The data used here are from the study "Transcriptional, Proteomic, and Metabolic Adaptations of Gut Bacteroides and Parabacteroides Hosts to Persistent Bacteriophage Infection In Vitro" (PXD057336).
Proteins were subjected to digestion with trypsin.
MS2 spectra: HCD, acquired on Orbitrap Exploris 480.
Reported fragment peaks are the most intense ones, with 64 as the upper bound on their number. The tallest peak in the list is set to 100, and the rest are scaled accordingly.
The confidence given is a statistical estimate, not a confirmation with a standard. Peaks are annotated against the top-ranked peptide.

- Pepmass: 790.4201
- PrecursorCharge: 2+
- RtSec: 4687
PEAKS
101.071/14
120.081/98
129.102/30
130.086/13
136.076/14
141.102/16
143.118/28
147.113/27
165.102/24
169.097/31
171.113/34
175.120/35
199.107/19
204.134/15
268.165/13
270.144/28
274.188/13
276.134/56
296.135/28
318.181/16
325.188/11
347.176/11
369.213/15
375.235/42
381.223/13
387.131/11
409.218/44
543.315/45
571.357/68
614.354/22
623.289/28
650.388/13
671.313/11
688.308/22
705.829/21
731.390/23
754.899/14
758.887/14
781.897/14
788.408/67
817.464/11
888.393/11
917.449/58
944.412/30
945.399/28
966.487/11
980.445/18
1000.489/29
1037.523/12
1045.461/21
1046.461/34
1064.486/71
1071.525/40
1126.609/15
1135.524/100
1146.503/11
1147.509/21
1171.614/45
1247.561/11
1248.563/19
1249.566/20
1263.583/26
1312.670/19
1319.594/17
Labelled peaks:
immonium Q	101.071
y1-H2O	129.102
y1-NH3	130.086
a2	141.102
y1	147.113
b2	169.097
y2	204.134
b3	268.165
b4	325.188
y5	543.315
y6	614.354
y15^2	754.899
b10	966.487
b11	1037.523
y11	1126.609
y13	1312.670
Suggested sequence: APVGEGQDVIAPLEGK
Confidence in the match: 0.99
PTMs: none
Chemical formula: C69H114N18O24
Calculated mass: 1578.8253 Da
Precursor mass error: +0.2 ppm
Explained intensity: 18%
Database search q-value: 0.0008
Cleavage: one end was not made by the enzyme
Residues whose order the peaks leave open: G6-I10, P12-E14